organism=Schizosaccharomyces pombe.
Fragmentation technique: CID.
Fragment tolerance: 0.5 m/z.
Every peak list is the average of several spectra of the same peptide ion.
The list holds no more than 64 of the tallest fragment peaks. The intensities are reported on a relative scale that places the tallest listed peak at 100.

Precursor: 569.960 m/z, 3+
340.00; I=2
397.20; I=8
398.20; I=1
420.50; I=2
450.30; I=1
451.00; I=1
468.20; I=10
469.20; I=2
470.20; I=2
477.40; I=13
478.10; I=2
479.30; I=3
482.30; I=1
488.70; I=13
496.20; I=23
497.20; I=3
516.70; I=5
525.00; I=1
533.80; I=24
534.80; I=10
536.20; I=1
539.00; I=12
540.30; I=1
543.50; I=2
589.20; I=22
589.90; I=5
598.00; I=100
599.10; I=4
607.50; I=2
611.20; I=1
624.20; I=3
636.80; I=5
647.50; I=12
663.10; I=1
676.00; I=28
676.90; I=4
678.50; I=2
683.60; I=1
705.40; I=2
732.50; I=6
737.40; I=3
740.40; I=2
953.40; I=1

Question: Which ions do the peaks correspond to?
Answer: y6+ 740.40, y8++ 477.40, y9++ 533.80, y10++ 598.00, y11++ 647.50, y12++ 676.00, y13++ 732.50, y13+++ 488.70, y8-H2O++ 468.20, b4-H2O+ 397.20, b5-H2O+ 496.20, b6-H2O+ 624.20, b7-H2O+ 737.40, y10-H2O++ or y10-NH3++ 589.20, b4-H2O+ M+1 398.20, b5-H2O+ M+1 497.20

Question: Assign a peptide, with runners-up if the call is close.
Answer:
  EDLGVQINVEEGHIR: 99%